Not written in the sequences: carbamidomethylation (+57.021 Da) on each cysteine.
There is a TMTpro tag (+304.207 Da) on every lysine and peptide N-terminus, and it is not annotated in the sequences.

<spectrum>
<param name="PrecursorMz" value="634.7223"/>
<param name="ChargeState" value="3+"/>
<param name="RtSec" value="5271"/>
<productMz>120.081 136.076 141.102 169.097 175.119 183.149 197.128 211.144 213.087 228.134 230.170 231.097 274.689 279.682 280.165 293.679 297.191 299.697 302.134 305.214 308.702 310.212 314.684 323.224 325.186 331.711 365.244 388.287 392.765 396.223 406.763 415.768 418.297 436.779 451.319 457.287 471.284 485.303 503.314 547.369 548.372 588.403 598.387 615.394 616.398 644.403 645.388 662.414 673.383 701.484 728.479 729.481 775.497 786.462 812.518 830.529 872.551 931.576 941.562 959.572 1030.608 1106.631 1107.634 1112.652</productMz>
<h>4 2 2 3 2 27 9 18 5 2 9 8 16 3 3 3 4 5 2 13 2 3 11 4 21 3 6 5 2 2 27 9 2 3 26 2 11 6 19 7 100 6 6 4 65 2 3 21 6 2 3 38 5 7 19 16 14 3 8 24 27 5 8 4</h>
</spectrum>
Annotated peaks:
mz,ion
451.319,y1 +K
548.372,y2 +P
274.689,y2++
662.414,y3 +N
331.711,y3++
775.497,y4 +L
872.551,y5 +P
436.779,y5++
503.314,b2 +PT
616.398,b3 +L
729.481,b4 +L
830.529,b5 +T
959.572,b6 +E
1030.608,b7 +A
644.403,y3-H2O
645.388,y3-NH3
485.303,b2-H2O
598.387,b3-H2O
812.518,b5-H2O
941.562,b6-H2O
588.403,a3
701.484,a4
931.576,a6
141.102,int AP-CO
169.097,int AP
183.149,int PL-CO
211.144,int PL
213.087,int TE-H2O
228.134,int LN
231.097,int TE
302.134,int TEA
325.186,int PLN
396.223,int APLN
305.214,tag ion
Candidate: PTLLTEAPLNPK
Estimated confidence: very high
Calculated mass: 1901.1483 Da; Share of listed intensity explained: 75%; Backbone bonds with an ion: 10 of 11; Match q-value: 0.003; Measured neutral mass: 1901.145 Da

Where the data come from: Species of origin: Homo sapiens. Digestion: trypsin. Note that the data were acquired on Orbitrap Exploris 480 with HCD fragmentation.